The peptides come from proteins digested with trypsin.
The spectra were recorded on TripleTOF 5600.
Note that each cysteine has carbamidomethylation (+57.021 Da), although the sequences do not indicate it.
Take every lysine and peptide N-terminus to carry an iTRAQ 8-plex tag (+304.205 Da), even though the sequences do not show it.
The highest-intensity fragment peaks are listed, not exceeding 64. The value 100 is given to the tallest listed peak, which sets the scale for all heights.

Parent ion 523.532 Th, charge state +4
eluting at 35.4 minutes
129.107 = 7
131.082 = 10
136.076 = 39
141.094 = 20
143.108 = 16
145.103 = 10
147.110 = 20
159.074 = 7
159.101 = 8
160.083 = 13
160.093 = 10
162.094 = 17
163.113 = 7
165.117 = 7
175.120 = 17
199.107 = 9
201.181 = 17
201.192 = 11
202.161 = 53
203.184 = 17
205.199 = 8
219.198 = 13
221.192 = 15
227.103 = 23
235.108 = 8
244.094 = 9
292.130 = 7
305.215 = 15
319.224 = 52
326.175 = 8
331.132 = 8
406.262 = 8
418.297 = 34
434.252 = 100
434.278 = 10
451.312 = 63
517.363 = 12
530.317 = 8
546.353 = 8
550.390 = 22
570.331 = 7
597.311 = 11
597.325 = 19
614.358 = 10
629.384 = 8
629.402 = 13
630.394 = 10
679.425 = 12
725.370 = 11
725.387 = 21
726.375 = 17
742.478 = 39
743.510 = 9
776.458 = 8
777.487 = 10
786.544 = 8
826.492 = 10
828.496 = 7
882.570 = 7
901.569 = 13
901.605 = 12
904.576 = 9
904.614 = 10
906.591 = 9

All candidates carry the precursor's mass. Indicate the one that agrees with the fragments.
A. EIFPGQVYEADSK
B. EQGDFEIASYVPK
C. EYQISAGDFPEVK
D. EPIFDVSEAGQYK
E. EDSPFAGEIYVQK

C = EYQISAGDFPEVK. Compare the matched b and y ions: 2 for A, 2 for B, 6 for C, 2 for D and 2 for E.

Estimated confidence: 0.99
Ions assigned: 434.252 b1, 451.312 y1, 136.076 imm. Y, 550.390 y2, 597.325 b2, 679.425 y3, 725.370 b3, 406.262 a1